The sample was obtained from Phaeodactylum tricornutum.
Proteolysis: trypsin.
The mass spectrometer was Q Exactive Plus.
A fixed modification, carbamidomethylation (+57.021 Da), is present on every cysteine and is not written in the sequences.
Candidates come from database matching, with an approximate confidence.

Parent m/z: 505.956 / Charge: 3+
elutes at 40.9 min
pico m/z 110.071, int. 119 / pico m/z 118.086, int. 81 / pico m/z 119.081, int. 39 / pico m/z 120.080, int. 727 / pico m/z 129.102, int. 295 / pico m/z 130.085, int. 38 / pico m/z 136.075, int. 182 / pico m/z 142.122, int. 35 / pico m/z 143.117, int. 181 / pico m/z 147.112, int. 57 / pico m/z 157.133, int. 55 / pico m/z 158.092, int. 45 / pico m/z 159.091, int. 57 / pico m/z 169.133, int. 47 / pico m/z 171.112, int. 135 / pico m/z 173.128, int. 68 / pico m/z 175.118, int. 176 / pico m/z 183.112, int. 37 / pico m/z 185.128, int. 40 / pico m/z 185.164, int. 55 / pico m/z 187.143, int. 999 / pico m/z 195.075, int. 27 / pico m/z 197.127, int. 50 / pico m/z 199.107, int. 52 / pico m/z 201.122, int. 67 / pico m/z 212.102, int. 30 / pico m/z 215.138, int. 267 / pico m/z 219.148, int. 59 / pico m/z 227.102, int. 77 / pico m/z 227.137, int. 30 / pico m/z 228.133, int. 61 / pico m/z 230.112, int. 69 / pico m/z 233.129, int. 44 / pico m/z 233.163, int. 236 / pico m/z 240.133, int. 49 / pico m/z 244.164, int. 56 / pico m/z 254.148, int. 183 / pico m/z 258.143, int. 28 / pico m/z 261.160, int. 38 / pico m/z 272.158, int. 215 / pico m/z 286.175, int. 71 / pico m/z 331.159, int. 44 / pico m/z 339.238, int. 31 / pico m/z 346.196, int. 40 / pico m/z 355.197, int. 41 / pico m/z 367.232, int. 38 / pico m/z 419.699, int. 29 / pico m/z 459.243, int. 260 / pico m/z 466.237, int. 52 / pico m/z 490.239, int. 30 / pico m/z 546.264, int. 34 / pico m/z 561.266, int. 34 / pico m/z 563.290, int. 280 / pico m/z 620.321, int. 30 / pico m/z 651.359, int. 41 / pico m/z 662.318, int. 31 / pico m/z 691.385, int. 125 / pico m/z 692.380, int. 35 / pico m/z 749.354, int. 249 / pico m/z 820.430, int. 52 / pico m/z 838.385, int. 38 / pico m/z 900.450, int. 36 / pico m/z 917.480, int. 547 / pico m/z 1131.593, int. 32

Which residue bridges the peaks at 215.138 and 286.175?
Gap of 71.037 observed, consistent with residue mass 71.037 for alanine (A).

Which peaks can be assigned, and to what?
120.080 imm. F, 143.117 int(AV-CO), 157.133 int(LA-CO), 158.092 y1-NH3, 171.112 int(AV), 173.128 int(VT-CO), 175.118 y1, 183.112 int(VT-H2O), 185.128 int(LA), 187.143 a2, 197.127 b2-H2O, 199.107 int(PE-CO), 201.122 int(VT), 215.138 b2, 227.102 int(PE), 240.133 int(EK-H2O), 254.148 int(AVT-H2O), 258.143 int(EK), 272.158 int(AVT), 286.175 b3, 346.196 y6 2+, 355.197 int(PEK), 367.232 b4-H2O, 459.243 y8 2+, 466.237 y4, 546.264 y5-NH3, 563.290 y5, 651.359 y12 2+, 691.385 y6, 820.430 y7, 900.450 y8-NH3, 917.480 y8

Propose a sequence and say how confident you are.
TLAVTIPEKPGSFR - 99%

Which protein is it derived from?
Threonine dehydratase (PTTT1_LOCUS20283, A0A8J9X673), residues 300 to 313.

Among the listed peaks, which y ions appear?
y1, y4, y5, y6, y7, y8 and y12.

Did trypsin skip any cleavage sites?
No.

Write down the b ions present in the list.
b2 and b3.